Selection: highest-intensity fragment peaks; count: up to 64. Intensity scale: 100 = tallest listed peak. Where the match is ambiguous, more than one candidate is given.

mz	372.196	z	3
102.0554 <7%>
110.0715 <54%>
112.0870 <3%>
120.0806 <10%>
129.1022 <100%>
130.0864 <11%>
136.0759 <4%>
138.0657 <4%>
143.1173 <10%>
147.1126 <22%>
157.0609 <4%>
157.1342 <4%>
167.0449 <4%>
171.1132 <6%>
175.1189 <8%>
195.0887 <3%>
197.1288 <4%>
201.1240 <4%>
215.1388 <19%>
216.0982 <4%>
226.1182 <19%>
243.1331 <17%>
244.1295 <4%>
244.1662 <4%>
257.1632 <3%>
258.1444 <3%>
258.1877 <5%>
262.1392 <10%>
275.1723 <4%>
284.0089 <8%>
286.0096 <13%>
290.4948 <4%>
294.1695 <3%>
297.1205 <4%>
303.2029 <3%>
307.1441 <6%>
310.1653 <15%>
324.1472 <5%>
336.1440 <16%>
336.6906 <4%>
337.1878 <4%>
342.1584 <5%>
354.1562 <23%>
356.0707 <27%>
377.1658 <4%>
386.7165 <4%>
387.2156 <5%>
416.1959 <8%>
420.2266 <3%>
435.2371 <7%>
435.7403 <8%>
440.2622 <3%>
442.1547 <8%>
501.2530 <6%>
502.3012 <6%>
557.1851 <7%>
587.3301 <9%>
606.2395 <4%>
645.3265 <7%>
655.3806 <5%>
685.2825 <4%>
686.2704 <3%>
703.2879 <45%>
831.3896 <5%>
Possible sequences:
1) IGLKPNDDDK (99%)
Modified residues: none
Chemical formula: C47H79N13O18
Calculated monoisotopic mass: 1113.5666 Da
Bonds covered: 8 of 9
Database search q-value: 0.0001
Peak annotations: 129.1022 (y_1-H2O), 703.2879 (y_6), 147.1126 (y_1), 130.0864 (y_1-NH3), 143.1173 (a_2), 262.1392 (y_2), 442.1547 (internal-PNDD), 416.1959 (y_7++), 557.1851 (internal-PNDDD), 171.1132 (b_2), 501.2530 (y_9++), 831.3896 (y_7), 377.1658 (y_3), 685.2825 (y_6-H2O), 244.1295 (y_2-H2O), 606.2395 (y_5), 686.2704 (y_6-NH3)

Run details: The protease here was trypsin. Fragmentation | HCD.